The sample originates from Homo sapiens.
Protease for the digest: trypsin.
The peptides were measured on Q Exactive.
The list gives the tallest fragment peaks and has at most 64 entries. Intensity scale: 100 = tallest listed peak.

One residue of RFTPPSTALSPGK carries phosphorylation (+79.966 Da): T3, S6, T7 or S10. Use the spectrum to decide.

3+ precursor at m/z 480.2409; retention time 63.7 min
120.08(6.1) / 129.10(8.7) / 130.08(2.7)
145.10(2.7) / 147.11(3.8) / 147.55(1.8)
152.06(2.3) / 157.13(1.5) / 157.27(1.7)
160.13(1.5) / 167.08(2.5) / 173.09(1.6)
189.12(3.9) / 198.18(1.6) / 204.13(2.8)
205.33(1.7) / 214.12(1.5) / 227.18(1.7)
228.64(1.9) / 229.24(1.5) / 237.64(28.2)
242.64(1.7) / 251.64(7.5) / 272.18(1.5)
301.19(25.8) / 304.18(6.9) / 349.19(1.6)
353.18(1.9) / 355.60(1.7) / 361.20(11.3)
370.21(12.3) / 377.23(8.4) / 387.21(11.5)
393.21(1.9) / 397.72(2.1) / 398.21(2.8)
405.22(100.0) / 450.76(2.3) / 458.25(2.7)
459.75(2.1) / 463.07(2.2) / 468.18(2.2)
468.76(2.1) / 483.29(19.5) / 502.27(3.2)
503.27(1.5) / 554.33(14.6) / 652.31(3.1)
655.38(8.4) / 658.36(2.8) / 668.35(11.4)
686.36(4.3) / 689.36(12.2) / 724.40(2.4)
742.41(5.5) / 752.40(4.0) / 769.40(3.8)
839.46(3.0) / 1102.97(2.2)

Site: S10. Peptide: RFTPPSTALS[+79.9663]PGK. What is seen for y4 at 468.18 and y6 at 652.31 fits S10 and does not fit T7. Ion(s) y4 at 468.18, y6 at 652.31 and b6 at 686.36: match for S10, no match for S6. Modification at S10 explains b4^2+ at 251.64, b3 at 405.22 and b6 at 686.36; modification at T3 does not.

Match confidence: 99%
Fragment annotation: Imm-F 120.08, y1-18 129.10, y1-17 130.08, int(TA-28) 145.10, y1 147.11, int(TA) 173.09, y2 204.13, b4-18^2+ 242.64, b4^2+ 251.64, y3 301.19, b2 304.18, y4-98 370.21, a3 377.23, b3-18 387.21, b3 405.22, y4 468.18, y10-98^2+ 468.76, y5-98 483.29, b4 502.27, y6-98 554.33, y6 652.31, y7-98 655.38, a6 658.36, b6-18 668.35, b6 686.36, y8-98 742.41, b7-18 769.40, y9-98 839.46